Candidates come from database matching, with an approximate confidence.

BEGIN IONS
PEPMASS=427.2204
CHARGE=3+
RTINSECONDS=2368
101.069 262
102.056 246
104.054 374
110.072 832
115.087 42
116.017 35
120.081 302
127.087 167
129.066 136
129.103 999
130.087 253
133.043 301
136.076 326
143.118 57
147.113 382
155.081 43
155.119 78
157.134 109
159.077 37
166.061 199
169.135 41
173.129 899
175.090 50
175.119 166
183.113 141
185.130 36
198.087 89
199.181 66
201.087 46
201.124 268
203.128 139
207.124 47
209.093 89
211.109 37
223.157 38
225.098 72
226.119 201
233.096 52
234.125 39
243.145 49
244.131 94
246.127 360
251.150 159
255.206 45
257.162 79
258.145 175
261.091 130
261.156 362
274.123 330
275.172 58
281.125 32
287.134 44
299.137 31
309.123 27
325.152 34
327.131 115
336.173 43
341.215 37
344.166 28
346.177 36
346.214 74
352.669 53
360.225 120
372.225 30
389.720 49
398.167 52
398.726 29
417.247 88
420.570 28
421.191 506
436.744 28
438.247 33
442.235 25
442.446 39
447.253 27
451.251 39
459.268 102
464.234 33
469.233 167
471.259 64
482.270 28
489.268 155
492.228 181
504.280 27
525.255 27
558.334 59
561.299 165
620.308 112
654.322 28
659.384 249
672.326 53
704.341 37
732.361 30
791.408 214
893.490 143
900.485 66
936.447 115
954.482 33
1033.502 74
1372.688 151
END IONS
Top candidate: C(cam)LFAVQGSAAQK
How sure: 99%
Molecular formula: C55H90N16O17S
Mass error: +0.2 ppm
Explained intensity: 33%
Bonds covered: 9 of 11
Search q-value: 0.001
Precursor neutral mass: 1278.639 Da
Peak assignments: 129.103 = y1-18, 421.191 = b3, 147.113 = y1, 246.127 = a2, 274.123 = b2, 120.081 = imm(F), 133.043 = a1, 130.087 = y1-17, 492.228 = b4, 258.145 = y2-17, 561.299 = y6, 244.131 = y5-17^2, 417.247 = y4, 257.162 = y2-18, 346.214 = y3, 275.172 = y2, 672.326 = y7-17, 287.134 = int(GSAA), 464.234 = a4, 504.280 = y5

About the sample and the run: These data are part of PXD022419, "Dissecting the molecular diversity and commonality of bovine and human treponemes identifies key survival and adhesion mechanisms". Peptides were produced with trypsin as the protease. Measured on Q Exactive.